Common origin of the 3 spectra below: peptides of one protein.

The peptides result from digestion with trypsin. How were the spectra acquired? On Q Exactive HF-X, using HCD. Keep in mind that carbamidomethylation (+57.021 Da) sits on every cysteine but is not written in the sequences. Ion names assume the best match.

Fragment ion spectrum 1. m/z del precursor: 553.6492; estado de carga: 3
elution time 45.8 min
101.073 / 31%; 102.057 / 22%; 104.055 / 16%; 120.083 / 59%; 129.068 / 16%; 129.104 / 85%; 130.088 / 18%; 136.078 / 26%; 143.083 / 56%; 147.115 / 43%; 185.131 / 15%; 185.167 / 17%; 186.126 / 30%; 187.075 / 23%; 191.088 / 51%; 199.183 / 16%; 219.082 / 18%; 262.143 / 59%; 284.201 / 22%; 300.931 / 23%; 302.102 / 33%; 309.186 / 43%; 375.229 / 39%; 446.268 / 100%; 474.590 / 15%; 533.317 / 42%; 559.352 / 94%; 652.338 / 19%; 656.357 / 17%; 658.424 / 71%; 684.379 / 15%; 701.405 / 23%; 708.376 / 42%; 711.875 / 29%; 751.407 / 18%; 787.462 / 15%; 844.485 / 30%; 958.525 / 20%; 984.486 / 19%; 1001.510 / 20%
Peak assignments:
imm E	102.057
imm F	120.083
y1-H2O	129.104
y1-NH3	130.088
y1	147.115
IA internal	185.131
b2	186.126
GE internal	187.075
y2	262.143
VIA internal	284.201
y3	375.229
y4	446.268
b5	533.317
y5	559.352
y6	658.424
b7-NH3	684.379
b7	701.405
y7	787.462
y8	844.485
y9	958.525
b10-NH3	984.486
b10	1001.510
Proposed sequence: GKLFSPANGEVIAIDK
Confidence: very strong

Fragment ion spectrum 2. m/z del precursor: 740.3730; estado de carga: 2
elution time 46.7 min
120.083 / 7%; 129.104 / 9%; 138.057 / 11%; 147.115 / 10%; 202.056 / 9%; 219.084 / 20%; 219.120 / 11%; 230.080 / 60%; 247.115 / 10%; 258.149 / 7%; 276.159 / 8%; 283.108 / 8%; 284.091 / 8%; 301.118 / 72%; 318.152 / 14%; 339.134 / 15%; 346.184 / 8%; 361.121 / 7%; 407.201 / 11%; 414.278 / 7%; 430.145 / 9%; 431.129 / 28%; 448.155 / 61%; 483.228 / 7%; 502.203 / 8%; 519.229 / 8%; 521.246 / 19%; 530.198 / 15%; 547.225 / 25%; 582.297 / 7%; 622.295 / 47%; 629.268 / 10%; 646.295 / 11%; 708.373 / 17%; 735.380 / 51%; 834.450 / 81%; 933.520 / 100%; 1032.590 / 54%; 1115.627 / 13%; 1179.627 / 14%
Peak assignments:
y1-H2O	129.104
y1	147.115
AM(+15.99) internal	219.084
M(+15.99)V-CO internal	219.120
b2	230.080
M(+15.99)V internal	247.115
y2-H2O	258.149
y2	276.159
b3-H2O	283.108
b3-NH3	284.091
b3	301.118
AM(+15.99)V internal	318.152
M(+15.99)VV internal	346.184
y3	407.201
b4-H2O	430.145
b4-NH3	431.129
b4	448.155
b5-CH4SO	483.228
a5	519.229
y4	521.246
b5-NH3	530.198
b5	547.225
b6-CH4SO	582.297
y5	622.295
b6-NH3	629.268
b6	646.295
precursor-CH4SO^2	708.373
y6	735.380
y7	834.450
y8	933.520
y9	1032.590
y10-CH4SO	1115.627
y10	1179.627
Proposed sequence: DNAM(+15.99)VVVITNMEK
Confidence: very strong

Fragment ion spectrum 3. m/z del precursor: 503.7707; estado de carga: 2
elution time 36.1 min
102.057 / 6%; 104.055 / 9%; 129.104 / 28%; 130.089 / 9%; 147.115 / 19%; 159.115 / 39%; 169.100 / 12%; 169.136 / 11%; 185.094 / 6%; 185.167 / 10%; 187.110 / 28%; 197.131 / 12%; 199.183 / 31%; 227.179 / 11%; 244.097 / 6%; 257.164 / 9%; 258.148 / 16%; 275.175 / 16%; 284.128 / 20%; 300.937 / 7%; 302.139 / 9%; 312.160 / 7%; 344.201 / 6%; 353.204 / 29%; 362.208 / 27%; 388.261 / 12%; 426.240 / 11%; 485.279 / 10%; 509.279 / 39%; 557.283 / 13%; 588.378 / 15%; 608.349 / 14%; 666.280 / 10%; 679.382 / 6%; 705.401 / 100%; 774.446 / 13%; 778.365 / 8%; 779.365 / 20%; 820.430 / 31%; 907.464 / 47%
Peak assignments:
y1-H2O	129.104
y1-NH3	130.089
y1	147.115
a2	159.115
b2-H2O	169.100
PV-CO internal	169.136
b2	187.110
PV internal	197.131
y2-H2O	257.164
y2-NH3	258.148
y2	275.175
b3-H2O	284.128
b3	302.139
DPV internal	312.160
y6-H2O^2	344.201
y6^2	353.204
y3	362.208
y4	509.279
y5	608.349
y6	705.401
y7	820.430
y8	907.464
Proposed sequence: VSDPVFSQK
Confidence: very strong

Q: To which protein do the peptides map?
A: PTS N-acetylglucosamine transporter subunit IIABC (CKN69_05690, A0A5E9H5C4, Carnobacterium divergens).

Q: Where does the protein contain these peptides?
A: GKLFSPANGEVIAIDK (19-34), VSDPVFSQK (35-43), DNAMVVVITNMEK (132-144).

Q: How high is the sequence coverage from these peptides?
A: 38 of 168 amino acid residues (23%).